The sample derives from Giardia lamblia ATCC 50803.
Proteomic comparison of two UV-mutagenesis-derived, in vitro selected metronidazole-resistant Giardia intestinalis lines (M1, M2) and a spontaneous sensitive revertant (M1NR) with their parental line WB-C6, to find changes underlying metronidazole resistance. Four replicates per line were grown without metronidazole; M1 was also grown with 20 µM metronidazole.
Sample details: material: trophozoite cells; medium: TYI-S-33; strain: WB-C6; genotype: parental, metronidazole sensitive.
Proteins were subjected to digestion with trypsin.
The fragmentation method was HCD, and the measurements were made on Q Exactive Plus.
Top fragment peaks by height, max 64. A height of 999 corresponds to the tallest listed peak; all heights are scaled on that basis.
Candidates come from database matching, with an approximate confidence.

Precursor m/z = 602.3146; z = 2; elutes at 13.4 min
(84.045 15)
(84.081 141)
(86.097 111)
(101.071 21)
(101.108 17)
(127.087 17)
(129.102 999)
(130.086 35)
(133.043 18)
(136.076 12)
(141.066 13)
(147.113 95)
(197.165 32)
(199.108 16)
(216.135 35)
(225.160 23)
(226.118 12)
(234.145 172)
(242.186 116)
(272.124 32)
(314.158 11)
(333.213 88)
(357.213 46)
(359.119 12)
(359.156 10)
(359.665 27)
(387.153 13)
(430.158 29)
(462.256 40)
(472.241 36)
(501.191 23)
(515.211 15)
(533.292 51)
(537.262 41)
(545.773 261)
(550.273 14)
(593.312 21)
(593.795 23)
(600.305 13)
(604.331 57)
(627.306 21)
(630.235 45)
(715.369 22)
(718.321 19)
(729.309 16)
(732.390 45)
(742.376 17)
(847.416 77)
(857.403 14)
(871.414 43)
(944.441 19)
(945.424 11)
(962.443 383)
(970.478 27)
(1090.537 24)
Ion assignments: 147.11: y1 +K, 234.15: y2 +S, 333.21: y3 +V, 462.26: y4 +E, 533.29: y5 +A, 604.33: y6 +A, 732.39: y7 +Q, 847.42: y8 +D, 962.44: y9 +D, 1090.54: y10 +K, 545.77: y10(2+), 242.19: b2 +LK, 357.21: b3 +D, 472.24: b4 +D, 600.31: b5 +Q, 742.38: b7 +AA, 871.41: b8 +E, 970.48: b9 +V, 129.10: y1-H2O, 130.09: y1-NH3, 216.14: y2-H2O, 715.37: y7-NH3, 944.44: y9-H2O, 945.42: y9-NH3, 537.26: y10-NH3(2+), 225.16: b2-NH3, 593.31: precursor-H2O(2+), 272.12: int(AAE), 359.12: int(DDQ), 359.16: int(KDD), 430.16: int(DDQA), 84.05: immonium E-H2O, 84.08: immonium K-NH3, 86.10: immonium L/I, 101.07: immonium Q, 101.11: immonium K
Proposed peptide: LKDDQAAEVSK
Estimated confidence: 99%
PTMs: none
Elemental formula: C50H86N14O20
Monoisotopic mass: 1202.6143 Da
Matched intensity: 90%
Bond coverage: 10 of 10
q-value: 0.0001
Observed mass: 1202.615 Da
Residues whose order the peaks leave open: none